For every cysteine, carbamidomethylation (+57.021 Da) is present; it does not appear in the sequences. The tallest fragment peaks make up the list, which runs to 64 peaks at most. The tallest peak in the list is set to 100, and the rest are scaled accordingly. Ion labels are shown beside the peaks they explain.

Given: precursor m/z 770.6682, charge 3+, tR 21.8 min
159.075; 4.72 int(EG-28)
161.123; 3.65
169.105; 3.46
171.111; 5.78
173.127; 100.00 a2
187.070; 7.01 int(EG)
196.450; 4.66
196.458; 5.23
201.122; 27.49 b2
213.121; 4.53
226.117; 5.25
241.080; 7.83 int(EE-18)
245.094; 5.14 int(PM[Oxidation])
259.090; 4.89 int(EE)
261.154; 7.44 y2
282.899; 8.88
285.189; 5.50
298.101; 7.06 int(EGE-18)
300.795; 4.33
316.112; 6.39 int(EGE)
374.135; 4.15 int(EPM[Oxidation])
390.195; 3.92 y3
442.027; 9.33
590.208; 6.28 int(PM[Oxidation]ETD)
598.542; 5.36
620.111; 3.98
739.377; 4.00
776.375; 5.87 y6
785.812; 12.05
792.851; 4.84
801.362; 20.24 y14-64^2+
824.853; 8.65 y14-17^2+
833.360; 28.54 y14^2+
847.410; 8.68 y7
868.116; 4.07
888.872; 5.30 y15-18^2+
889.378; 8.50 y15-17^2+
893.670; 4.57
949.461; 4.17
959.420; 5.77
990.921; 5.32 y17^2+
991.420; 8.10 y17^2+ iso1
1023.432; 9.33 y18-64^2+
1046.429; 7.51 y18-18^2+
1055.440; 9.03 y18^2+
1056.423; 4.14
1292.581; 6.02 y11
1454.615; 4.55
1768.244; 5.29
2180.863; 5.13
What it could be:
1. TVEGEEPM[Oxidation]ETDQTAKEEENK (prob. 0.90)
Chemical formula: C92H148N24O43S
Calculated monoisotopic mass: 2308.9853 Da
Mass error: -1.1 ppm
Matched intensity: 72%
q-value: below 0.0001

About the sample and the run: Organism(s): Sparus aurata. Conditions of this sample: material: skin mucus; treatment: hypoxia. Proteolysis: trypsin. MS/MS acquired on Q Exactive.